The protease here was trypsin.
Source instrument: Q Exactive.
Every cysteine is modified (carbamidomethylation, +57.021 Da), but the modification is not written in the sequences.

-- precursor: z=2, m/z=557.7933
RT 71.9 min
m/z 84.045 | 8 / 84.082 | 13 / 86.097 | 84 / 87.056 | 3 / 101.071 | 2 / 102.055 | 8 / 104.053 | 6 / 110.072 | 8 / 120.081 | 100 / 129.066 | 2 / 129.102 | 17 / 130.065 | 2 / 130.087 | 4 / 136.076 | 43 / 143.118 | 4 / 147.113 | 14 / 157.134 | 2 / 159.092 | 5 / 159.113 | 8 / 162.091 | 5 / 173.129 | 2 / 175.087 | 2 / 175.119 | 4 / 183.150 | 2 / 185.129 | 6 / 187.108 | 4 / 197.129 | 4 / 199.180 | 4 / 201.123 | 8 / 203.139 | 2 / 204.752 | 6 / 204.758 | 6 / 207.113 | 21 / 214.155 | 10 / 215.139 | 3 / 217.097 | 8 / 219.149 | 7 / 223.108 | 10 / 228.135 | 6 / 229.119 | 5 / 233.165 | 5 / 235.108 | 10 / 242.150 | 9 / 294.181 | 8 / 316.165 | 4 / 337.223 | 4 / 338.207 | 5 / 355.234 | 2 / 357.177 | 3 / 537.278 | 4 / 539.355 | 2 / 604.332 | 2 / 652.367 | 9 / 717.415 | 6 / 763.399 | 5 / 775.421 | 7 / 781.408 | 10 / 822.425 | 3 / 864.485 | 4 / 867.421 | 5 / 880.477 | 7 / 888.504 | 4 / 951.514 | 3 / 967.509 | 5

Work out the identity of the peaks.
y1 +K = 147.113, y2 +F = 294.181, y6 = 652.367, y7 +E = 781.408, y8 +V = 880.477, y9 +S = 967.509, b2 +FS = 235.108, y1-H2O = 129.102, y1-NH3 = 130.087, y7-H2O = 763.399, b2-H2O = 217.097, b3-H2O = 316.165, a2 = 207.113, SV-CO internal = 159.113, SL-CO internal = 173.129, SV internal = 187.108, SL internal = 201.123, VE internal = 229.119, immonium E-H2O = 84.045, immonium K-NH3 = 84.082, immonium L/I = 86.097, immonium E = 102.055, immonium F = 120.081

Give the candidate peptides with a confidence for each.
FSVEGTSLFK, 99%

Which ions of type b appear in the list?
b2.

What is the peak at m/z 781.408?
That peak, m/z 781.408, is y7: the last 7 residues (EGTSLFK), charge 1+.